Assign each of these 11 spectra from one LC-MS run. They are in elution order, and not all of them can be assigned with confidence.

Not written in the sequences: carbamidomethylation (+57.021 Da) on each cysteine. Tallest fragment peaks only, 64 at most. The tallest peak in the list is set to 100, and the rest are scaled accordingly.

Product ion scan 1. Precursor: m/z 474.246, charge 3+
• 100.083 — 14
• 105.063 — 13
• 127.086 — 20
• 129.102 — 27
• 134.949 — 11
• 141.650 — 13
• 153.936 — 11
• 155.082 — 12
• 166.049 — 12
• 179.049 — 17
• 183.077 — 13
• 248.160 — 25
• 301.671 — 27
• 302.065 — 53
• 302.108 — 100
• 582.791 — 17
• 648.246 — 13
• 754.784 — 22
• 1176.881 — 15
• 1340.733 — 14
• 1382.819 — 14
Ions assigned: none
Top hit: unknown
Observed mass: 1419.716 Da

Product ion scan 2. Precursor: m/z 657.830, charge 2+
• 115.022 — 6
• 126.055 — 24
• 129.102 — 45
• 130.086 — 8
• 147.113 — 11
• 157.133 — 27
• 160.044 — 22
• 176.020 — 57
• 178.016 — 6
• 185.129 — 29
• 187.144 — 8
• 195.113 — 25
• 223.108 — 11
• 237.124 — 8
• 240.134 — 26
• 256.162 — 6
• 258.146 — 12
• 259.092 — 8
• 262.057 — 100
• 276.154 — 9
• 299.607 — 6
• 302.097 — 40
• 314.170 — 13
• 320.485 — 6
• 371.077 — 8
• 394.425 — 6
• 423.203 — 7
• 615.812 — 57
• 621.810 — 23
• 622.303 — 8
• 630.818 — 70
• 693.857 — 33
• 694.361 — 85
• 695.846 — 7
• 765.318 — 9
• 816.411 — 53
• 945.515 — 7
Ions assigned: none
Top hit: none found
Observed mass: 1313.645 Da

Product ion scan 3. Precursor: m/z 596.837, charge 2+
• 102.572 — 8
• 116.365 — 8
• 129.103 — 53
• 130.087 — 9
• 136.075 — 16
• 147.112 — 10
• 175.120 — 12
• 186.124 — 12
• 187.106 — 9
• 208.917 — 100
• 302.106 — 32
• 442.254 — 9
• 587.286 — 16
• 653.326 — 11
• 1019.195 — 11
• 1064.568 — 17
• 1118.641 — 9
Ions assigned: 129.10 = y1-H2O; 130.09 = y1-NH3; 136.08 = imm(Y); 147.11 = y1; 186.12 = b2; 653.33 = y5; 1064.57 = y9
Top hit: KGQLISQYQK - 90%
Mods: none; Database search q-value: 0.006; Observed mass: 1191.659 Da

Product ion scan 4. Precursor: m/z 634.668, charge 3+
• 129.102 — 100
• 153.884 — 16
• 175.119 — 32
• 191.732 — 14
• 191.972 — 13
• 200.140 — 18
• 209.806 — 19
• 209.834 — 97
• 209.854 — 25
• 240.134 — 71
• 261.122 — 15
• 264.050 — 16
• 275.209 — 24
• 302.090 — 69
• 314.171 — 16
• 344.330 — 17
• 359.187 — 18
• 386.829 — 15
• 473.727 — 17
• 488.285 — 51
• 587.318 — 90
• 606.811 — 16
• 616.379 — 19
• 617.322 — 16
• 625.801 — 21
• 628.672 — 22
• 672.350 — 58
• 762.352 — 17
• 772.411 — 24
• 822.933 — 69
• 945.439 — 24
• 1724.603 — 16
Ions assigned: 175.12 = y1; 240.13 = b2-H2O; 314.17 = int. AEI; 359.19 = b3; 488.29 = y4; 617.32 = y5; 628.67 = precursor-H2O+++; 672.35 = y13++; 772.41 = y15++; 822.93 = y16++
Top hit: EKTTVVEGAGNKAEIAER - 90%
Mods: none; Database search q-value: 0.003; Observed mass: 1900.982 Da

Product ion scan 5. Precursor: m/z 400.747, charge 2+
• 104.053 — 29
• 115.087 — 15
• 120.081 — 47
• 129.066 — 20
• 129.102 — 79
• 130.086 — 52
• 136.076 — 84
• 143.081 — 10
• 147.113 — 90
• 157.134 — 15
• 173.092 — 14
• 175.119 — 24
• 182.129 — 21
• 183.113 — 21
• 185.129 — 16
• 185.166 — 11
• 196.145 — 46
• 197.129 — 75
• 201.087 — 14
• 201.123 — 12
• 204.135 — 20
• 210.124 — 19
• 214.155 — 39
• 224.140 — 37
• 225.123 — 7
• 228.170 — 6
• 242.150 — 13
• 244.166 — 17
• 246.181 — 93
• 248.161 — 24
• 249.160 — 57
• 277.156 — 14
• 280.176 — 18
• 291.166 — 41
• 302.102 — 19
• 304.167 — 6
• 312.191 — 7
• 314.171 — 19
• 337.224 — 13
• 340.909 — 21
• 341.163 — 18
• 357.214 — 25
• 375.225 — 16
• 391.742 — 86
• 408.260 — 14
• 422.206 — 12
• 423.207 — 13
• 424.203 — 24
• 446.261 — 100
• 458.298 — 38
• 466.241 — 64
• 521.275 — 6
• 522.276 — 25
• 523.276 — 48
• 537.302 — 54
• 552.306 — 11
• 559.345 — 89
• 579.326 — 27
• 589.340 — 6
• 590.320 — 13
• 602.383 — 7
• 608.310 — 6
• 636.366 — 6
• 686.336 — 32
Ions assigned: 129.10 = y1-H2O; 130.09 = y1-NH3; 147.11 = y1; 214.16 = a2; 224.14 = b2-H2O; 225.12 = b2-NH3; 228.17 = y2-H2O; 242.15 = b2; 246.18 = y2; 280.18 = y5++; 314.17 = int. IAE; 337.22 = b3-H2O; 357.21 = y3-H2O; 375.23 = y3; 391.74 = precursor-H2O++; 408.26 = b4-H2O; 446.26 = y4; 537.30 = b5-H2O; 559.35 = y5; 636.37 = b6-H2O
Top hit: QIIAEVK - 95%
Mods: none; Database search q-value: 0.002; Observed mass: 799.479 Da

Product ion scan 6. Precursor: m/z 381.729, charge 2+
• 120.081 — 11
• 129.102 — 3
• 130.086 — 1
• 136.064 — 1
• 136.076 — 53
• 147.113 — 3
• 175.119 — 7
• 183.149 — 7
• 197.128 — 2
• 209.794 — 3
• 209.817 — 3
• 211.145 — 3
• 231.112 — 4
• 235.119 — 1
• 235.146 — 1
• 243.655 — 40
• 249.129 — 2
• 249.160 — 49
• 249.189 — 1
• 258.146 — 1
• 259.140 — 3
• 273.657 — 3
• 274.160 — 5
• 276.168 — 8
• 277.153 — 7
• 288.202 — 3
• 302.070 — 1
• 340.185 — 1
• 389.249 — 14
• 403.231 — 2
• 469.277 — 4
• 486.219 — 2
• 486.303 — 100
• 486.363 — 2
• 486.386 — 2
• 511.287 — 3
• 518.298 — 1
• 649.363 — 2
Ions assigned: none
Top hit: no peptide assigned
Observed mass: 761.443 Da

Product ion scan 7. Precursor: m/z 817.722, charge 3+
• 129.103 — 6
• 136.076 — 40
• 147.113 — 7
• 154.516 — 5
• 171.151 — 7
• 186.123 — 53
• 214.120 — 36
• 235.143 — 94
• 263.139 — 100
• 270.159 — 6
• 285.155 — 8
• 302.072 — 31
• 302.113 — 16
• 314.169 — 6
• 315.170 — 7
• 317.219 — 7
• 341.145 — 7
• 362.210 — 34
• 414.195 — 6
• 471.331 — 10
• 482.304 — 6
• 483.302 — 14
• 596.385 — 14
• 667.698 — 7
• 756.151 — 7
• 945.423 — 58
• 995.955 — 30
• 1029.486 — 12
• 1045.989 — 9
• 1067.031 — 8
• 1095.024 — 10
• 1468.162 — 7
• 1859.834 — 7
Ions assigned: 129.10 = y1-H2O; 136.08 = imm(Y); 147.11 = y1; 235.14 = a2; 263.14 = b2; 341.15 = int. PEN; 362.21 = b3; 945.42 = y15++; 995.96 = y16++; 1029.49 = y8; 1095.02 = y18++
Top hit: YVVVTPENQTQYTYENCSKK - 90%
Mods: only the fixed ones; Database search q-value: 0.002; Observed mass: 2450.144 Da

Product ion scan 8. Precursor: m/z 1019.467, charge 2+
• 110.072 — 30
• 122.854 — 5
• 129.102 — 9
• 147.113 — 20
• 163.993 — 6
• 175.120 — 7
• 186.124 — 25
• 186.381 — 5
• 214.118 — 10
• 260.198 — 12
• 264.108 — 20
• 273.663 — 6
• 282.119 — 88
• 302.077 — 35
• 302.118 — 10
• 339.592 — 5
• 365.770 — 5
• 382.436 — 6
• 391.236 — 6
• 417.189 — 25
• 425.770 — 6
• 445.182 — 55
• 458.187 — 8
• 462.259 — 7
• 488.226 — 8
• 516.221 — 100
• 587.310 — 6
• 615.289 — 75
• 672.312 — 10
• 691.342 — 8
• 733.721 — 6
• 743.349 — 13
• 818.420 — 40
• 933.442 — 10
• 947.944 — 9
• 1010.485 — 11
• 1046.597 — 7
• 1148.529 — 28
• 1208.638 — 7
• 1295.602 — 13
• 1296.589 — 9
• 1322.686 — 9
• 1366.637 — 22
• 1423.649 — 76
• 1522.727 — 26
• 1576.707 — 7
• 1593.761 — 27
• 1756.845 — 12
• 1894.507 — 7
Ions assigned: none
Top hit: no peptide assigned
Observed mass: 2036.919 Da

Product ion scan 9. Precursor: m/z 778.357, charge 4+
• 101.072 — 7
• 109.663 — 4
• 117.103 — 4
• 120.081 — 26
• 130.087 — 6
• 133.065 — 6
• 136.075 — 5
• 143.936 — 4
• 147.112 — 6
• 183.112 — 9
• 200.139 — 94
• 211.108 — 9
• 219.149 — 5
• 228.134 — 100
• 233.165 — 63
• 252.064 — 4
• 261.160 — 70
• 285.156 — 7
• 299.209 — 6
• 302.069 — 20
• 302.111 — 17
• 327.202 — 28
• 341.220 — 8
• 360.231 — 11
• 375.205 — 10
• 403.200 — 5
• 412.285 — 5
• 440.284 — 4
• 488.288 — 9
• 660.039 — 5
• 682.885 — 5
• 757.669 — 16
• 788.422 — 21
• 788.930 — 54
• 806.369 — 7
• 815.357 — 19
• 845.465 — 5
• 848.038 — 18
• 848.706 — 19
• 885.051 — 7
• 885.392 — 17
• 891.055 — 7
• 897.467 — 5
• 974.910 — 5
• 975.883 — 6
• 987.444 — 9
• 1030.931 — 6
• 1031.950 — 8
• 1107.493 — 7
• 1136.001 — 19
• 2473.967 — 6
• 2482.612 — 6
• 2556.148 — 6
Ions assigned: none
Top hit: unknown
Observed mass: 3109.399 Da

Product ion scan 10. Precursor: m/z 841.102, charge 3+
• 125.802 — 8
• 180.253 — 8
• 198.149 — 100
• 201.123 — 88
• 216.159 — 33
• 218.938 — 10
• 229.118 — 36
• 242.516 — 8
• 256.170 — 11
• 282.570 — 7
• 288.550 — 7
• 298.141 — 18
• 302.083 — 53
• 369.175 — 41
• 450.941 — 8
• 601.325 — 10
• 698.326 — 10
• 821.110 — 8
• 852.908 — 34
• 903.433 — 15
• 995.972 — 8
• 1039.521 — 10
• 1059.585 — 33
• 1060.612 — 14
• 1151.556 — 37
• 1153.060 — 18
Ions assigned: none
Top hit: none found
Observed mass: 2520.284 Da

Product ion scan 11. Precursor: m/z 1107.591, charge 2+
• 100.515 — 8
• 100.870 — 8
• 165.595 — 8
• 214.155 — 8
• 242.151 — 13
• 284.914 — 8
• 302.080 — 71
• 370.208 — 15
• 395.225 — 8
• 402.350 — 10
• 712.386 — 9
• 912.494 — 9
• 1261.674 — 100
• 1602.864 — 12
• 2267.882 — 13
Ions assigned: 214.16 = a2; 242.15 = b2; 370.21 = b3; 1261.67 = y11; 1602.86 = y15
Top hit: LQQLEGANVPVGELDISLYR - 60%
Observed mass: 2213.167 Da

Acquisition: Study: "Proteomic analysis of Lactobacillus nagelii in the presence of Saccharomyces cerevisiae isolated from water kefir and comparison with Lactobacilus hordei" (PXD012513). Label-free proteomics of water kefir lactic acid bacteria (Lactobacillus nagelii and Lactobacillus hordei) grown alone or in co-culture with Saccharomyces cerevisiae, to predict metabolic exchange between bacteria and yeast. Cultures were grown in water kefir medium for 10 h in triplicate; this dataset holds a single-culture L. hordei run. Experimental condition: organism: Liquorilactobacillus hordei; strain: TMW 1.1822; material: whole culture cells; treatment: none (single culture); time: 10 hour; medium: water kefir medium. The protein sample was treated with trypsin for digestion. Tandem mass spectra were obtained on Q Exactive HF by means of HCD fragmentation.